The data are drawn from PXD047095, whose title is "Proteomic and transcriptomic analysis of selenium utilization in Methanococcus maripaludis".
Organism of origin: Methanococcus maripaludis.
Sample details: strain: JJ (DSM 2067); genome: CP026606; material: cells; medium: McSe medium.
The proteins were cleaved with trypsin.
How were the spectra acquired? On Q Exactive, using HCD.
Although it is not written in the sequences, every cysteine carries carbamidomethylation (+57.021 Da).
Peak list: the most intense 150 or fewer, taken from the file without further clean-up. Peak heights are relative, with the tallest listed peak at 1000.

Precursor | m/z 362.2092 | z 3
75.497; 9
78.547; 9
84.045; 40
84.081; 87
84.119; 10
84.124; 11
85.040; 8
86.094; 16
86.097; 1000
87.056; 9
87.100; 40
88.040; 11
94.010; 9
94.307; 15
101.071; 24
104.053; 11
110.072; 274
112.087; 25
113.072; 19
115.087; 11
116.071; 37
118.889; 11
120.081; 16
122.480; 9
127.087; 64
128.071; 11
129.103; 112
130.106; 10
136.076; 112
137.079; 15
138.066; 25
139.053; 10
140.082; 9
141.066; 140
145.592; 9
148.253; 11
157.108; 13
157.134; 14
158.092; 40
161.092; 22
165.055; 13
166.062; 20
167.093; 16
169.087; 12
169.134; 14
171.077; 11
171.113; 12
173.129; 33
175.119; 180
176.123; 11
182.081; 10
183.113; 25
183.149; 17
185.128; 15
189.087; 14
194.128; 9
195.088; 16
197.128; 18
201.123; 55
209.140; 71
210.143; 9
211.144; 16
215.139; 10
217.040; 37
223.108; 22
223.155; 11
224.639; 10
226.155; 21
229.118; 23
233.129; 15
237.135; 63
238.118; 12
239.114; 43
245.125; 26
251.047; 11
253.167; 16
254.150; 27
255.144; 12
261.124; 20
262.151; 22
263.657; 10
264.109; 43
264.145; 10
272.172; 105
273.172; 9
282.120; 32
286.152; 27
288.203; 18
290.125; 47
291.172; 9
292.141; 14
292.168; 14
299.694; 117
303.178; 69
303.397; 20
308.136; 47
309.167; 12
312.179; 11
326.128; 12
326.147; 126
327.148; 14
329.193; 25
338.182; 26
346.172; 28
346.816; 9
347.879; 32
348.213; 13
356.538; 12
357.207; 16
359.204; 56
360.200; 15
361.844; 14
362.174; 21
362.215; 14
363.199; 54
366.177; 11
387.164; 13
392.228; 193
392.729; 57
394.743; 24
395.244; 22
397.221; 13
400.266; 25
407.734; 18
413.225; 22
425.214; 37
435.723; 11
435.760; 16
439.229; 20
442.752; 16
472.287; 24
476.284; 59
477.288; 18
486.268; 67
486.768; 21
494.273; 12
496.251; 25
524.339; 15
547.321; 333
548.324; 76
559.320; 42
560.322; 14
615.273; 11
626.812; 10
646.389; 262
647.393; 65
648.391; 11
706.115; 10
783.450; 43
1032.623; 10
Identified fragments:
175.119: y1 +R
262.151: y2 +S
476.284: y4 +LT
547.321: y5 +A
646.389: y6 +V
783.450: y7 +H
392.228: y7++
442.752: y8++ +T
486.268: y9++ +S
201.123: b2 +IS
439.229: b4 +TH
157.108: y1-H2O
158.092: y1-NH3
245.125: y2-NH3
346.172: y3-NH3
183.113: b2-H2O
173.129: a2
157.134: int AL-CO
161.092: int ST-CO
171.077: int ST-H2O
171.113: int VA
185.128: int AL
189.087: int ST
197.128: int LT-H2O
209.140: int HV-CO
215.139: int LT
237.135: int HV
239.114: int TH
308.136: int STH-H2O
326.147: int STH
338.182: int THV
425.214: int STHV
86.097: immonium L/I
110.072: immonium H
112.087: immonium R-NH3
87.100: immonium L/I M+1
176.123: y1 M+1
210.143: int HV-CO M+1
327.148: int STH M+1
392.729: y7++ M+1
477.288: y4 M+1
486.768: y9++ M+1
548.324: y5 M+1
647.393: y6 M+1
648.391: y6 M+2
Peptide: ISTHVALTSR
Reliability: very strong
Alternative assignments: n/a
Mods: none; Calculated mass: 1083.6037 Da; Backbone bonds with an ion: 8 of 9; Protein match: tRNA (cytidine(56)-2'-O)-methyltransferase (MMP1425, Q6LXC7); Position in protein: 18-27; Taxon: Methanococcus maripaludis; Measured neutral mass: 1083.606 Da; Stretches of unproven order: L7-T8